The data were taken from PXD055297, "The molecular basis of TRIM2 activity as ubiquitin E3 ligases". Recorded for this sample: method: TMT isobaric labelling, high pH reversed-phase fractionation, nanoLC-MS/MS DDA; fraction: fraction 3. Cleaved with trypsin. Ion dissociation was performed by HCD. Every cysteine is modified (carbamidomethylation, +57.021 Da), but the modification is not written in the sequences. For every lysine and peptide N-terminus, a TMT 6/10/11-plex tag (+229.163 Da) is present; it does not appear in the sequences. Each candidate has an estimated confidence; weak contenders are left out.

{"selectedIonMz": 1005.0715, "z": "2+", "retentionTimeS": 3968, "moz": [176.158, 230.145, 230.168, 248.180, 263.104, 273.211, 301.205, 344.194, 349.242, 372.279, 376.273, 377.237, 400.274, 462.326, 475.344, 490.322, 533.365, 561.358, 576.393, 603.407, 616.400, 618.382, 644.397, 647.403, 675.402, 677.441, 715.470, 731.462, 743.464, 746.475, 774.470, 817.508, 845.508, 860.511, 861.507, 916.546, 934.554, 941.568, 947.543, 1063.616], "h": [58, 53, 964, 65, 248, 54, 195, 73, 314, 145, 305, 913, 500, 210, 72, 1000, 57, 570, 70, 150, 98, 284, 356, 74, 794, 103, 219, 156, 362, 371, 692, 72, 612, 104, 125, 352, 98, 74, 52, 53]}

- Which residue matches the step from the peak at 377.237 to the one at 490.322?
  Delta = 113.085; match: leucine or isoleucine (L/I) (residue mass 113.084).

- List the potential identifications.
  * FLLQESQQETTVK	99%

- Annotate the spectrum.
  230.17 (whole tag); 349.24 (a1); 376.27 (y1); 377.24 (b1); 462.33 (a2); 475.34 (y2); 490.32 (b2); 576.39 (y3); 603.41 (b3); 677.44 (y4); 731.46 (b4); 860.51 (b5); 916.55 (y6-H2O); 934.55 (y6); 947.54 (b6)